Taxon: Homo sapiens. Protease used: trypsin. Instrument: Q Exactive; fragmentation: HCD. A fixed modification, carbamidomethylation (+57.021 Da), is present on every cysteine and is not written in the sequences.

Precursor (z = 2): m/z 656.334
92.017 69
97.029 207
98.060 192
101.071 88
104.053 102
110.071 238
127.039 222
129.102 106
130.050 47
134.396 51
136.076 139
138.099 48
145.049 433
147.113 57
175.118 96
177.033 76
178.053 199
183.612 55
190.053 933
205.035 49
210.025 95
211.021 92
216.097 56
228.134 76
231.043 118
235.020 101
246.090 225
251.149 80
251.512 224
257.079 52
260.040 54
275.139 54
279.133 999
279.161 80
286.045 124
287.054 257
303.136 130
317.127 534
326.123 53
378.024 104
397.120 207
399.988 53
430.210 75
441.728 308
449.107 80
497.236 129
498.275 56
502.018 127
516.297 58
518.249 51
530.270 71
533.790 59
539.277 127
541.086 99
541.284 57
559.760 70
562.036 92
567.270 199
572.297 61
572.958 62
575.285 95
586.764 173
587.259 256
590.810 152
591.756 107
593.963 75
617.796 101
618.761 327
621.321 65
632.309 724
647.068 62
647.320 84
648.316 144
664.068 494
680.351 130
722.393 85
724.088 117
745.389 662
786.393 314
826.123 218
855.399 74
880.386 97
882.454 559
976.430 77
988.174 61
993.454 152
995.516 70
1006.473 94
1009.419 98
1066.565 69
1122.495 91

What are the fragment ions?
101.071 = imm. Q; 104.053 = imm. M; 110.071 = imm. H; 175.118 = y1; 246.090 = b2; 317.127 = b3; 430.210 = b4; 441.728 = y8(2+); 498.275 = y9(2+); 533.790 = y10(2+); 539.277 = a5; 567.270 = b5; 575.285 = y5; 590.810 = y11(2+); 632.309 = y6; 647.320 = precursor-H2O(2+); 680.351 = b6; 745.389 = y7; 882.454 = y8; 1006.473 = b10-NH3; 1066.565 = y10

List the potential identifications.
MNALHLGSQANR (prob. 0.99)

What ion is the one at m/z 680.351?
The peak at m/z 680.351 is b6: the first 6 residues (MNALHL), charge 1+.

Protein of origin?
Glucose-6-phosphate 1-dehydrogenase (G6PD, P11413), residues 125 to 136.